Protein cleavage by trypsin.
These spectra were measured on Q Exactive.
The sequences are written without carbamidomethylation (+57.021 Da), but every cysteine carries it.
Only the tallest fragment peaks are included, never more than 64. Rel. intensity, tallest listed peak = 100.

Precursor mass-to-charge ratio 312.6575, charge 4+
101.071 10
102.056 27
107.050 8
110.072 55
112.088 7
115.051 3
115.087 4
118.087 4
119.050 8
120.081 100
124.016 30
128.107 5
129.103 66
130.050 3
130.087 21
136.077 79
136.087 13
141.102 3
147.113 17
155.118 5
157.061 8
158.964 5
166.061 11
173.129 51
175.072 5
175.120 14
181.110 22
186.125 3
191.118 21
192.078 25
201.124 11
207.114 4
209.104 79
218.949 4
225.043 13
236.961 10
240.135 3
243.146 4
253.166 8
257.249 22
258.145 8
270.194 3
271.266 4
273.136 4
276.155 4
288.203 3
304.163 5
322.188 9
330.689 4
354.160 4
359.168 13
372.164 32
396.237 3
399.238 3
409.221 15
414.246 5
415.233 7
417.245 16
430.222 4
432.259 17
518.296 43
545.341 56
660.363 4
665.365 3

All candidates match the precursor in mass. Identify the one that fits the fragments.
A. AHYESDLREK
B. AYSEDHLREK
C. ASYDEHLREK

(A)

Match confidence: 99%
What each peak is: immonium E = 102.056, immonium H = 110.072, immonium R-17 = 112.088, y1-18 = 129.103, y1-17 = 130.087, immonium Y = 136.077, y1 = 147.113, a2 = 181.110, b2 = 209.104, y2-18 = 258.145, y2 = 276.155, y5^2 = 330.689, b3-18 = 354.160, b3 = 372.164, int LRE = 399.238, y3-18 = 414.246, y3-17 = 415.233, y3 = 432.259, y4 = 545.341, y5 = 660.363